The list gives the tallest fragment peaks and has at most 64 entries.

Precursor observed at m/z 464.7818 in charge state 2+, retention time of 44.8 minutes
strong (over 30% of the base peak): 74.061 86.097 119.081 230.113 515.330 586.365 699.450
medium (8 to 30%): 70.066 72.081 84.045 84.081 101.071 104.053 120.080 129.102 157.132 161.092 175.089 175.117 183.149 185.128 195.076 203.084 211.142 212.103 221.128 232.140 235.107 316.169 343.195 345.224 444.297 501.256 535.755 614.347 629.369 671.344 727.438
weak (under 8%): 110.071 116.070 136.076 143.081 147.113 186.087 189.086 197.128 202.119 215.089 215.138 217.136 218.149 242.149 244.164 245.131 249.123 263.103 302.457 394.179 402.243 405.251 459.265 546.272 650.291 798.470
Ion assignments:
m/z 175.117: y1 +R
m/z 232.140: y2 +G
m/z 345.224: y3 +I
m/z 444.297: y4 +V
m/z 515.330: y5 +A
m/z 586.365: y6 +A
m/z 699.450: y7 +L
m/z 230.113: b2 +TQ
m/z 343.195: b3 +L
m/z 212.103: b2-H2O
m/z 74.061: a1
m/z 202.119: a2
m/z 143.081: int(AA)
m/z 157.132: int(LA-CO)
m/z 185.128: int(LA)
m/z 242.149: int(QL)
m/z 72.081: imm(V)
m/z 84.045: imm(Q-NH3)
m/z 86.097: imm(L/I)
m/z 101.071: imm(Q)
Rank 1: TQLAAVIGR (confidence 99%)
Mods: none | Molecular formula: C40H73N13O12 | Calculated mass: 927.5502 Da | Mass error: -1.2 ppm | Matched intensity: 52% | Bond coverage: 7 of 8 | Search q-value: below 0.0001 | Protein: MICOS complex subunit MIC60 (100123668, A0A7M7LUE4) | Position in protein: 518-526 | Protein's organism: Nasonia vitripennis | Order not fixed by the main ion series: T1-Q2

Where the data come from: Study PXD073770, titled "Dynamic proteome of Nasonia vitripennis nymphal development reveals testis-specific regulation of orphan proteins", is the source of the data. The origin of the sample is Nasonia vitripennis. Cleavage enzyme: trypsin. What were the spectra measured on? Q Exactive HF.